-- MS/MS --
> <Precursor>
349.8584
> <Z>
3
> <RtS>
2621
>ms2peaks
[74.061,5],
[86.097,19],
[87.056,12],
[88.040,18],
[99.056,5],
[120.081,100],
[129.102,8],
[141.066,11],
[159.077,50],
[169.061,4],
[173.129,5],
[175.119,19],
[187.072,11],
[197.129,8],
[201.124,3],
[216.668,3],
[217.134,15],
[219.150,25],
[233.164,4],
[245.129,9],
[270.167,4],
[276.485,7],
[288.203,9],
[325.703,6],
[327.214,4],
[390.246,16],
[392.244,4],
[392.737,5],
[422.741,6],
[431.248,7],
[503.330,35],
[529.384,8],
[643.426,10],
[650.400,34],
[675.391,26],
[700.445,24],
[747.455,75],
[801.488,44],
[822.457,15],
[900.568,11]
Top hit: DANPFLSKR
How sure: confident
Alternatives: n/a
Chemical formula: C46H74N14O14 | Monoisotopic mass: 1046.5509 Da | Matched intensity: 65% | Cleavages seen: 6 of 8 | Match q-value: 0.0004 | Source protein: Histone-lysine N-methyltransferase, H3 lysine-79 specific (DOT1L, Q8TEK3) | Protein positions: 1363-1371 | Observed mass: 1046.553 Da
Peak assignments: 86.097 is immonium L/I; 87.056 is immonium N; 88.040 is a1; 120.081 is immonium F; 159.077 is a2; 169.061 is b2-H2O; 173.129 is LS-CO internal; 175.119 is y1; 187.072 is b2; 201.124 is LS internal; 217.134 is PF-CO internal; 245.129 is PF internal; 325.703 is y5²⁺; 390.246 is y3; 422.741 is y7-NH3²⁺; 431.248 is y7²⁺; 503.330 is y4; 650.400 is y5; 747.455 is y6
Another precursor seems to contribute: FVTGNKILR, 3+, precursor 349.88. Ions: 288.203 is y2; 529.384 is y4; 643.426 is y5; 700.445 is y6; 900.568 is y8

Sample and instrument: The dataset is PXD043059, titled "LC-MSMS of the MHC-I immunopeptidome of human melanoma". The sample originates from Homo sapiens. Protease: none. The instrument in this experiment was orbitrap.